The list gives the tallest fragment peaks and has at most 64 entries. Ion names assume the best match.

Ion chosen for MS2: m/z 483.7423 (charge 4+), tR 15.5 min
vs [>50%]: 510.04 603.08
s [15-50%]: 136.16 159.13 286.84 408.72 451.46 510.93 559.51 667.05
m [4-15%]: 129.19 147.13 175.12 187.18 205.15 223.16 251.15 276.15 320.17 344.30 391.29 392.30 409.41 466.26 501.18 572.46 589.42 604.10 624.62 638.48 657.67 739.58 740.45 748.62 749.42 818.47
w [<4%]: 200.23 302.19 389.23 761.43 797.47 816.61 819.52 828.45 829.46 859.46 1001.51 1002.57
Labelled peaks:
y1: 175.12
y4: 572.46
y4(2+): 286.84
y5(2+): 344.30
y6: 816.61
y7(2+): 466.26
y8(2+): 510.04
y9(2+): 559.51
y10(2+): 603.08
y11(2+): 638.48
y12(2+): 667.05
y13(2+): 748.62
b2: 251.15
b10: 1001.51
y13-18(2+): 739.58
b3-18: 320.17
a2: 223.16
imm. Y: 136.16
ID: YSSVYGASVSDEDLKRR (prob. 99%)
Elemental formula: C82H130N24O30
Cleavages seen: 12 of 16
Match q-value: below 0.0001
Taxon: Mus musculus
Neutral mass: 1930.940 Da
Stretches of unproven order: Y1-S2, S3-V4, L14-R16

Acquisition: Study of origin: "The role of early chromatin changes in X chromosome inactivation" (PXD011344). Source species: Mus musculus. Sample conditions: strain: TX1072 female embryonic stem cell line or derived clone; material: embryonic stem cell nuclear extract; extract: anti-FLAG immunoprecipitation, on-bead digest. Proteins were proteolysed with trypsin. Instrument: Orbitrap Fusion, HCD. Low-resolution MS/MS; allow 0.5 m/z on fragment masses.